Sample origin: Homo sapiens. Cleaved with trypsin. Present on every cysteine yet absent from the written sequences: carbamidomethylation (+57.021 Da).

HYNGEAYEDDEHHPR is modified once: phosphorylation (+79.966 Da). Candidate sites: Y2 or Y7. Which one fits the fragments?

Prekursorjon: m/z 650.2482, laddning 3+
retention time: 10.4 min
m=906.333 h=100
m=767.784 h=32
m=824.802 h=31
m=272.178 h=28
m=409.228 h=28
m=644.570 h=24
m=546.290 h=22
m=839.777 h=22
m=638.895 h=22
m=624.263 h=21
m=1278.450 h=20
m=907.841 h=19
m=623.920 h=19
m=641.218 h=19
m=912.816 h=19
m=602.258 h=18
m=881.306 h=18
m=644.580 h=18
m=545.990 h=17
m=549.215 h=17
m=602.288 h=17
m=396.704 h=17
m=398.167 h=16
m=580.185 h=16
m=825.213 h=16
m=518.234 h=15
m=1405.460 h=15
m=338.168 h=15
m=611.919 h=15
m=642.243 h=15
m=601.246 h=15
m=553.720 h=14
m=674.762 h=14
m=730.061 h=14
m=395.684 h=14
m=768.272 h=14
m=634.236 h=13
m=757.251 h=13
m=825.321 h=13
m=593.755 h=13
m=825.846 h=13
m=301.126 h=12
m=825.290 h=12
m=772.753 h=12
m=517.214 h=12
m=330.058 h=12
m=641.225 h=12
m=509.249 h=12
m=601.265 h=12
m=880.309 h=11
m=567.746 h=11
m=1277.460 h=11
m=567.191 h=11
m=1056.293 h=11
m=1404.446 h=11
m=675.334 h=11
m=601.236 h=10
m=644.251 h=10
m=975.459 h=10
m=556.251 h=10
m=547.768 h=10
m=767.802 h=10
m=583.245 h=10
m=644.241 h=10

The modification is placed on Y7, which gives HYNGEAY(+79.97)EDDEHHPR. Modification at Y7 explains y10^2+ at 674.762, y12^2+ at 767.784 and y13^2+ at 824.802; modification at Y2 does not.

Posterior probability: 99%
Ions assigned: 409.228 (y3), 546.290 (y4), 675.334 (y5), 338.168 (y5^2+), 395.684 (y6^2+), 1277.460 (y9), 674.762 (y10^2+), 767.784 (y12^2+), 824.802 (y13^2+), 906.333 (y14^2+), 301.126 (b2), 601.236 (b5), 580.185 (b9^2+), 644.241 (precursor-H2O^3+), 644.570 (precursor-NH3^3+), 644.580 (precursor-H2O^3+ isotope)